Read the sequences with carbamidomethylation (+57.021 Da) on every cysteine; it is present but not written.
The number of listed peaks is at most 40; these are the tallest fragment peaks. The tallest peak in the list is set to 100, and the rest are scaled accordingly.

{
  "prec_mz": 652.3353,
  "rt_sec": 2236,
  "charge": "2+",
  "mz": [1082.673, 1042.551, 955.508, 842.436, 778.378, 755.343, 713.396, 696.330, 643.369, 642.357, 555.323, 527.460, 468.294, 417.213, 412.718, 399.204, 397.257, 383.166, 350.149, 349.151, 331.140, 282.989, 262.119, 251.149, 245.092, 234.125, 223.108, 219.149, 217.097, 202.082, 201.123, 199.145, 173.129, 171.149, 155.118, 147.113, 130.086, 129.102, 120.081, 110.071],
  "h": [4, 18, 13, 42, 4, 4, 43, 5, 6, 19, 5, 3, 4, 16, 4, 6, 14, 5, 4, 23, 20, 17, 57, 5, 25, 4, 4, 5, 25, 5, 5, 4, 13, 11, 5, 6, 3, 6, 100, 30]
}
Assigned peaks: 110.071 = imm(H), 120.081 = imm(F), 129.102 = y1-H2O, 130.086 = y1-NH3, 147.113 = y1, 173.129 = internal-SL-CO, 201.123 = internal-SL, 202.082 = internal-NS, 234.125 = a2, 245.092 = b2-NH3, 251.149 = internal-HL, 262.119 = b2, 331.140 = b3-H2O, 349.151 = b3, 383.166 = internal-SSAH, 397.257 = y3, 412.718 = y8-H2O^2+, 468.294 = y4, 555.323 = y5, 642.357 = y6, 713.396 = y7, 842.436 = y8, 1042.551 = y10
Rank 1: FNSLEASSAHLK
Estimated probability: 0.99
Mods: none | Formula: C57H90N16O19 | Monoisotopic mass: 1302.6568 Da | Matched intensity: 77% | Backbone bonds with an ion: 9 of 11 | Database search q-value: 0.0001 | Precursor neutral mass: 1302.656 Da | Stretches of unproven order: F1-N2, H10-L11

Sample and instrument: Experimental condition: organism: Helicobacter pylori. Peptides were generated by digestion with trypsin.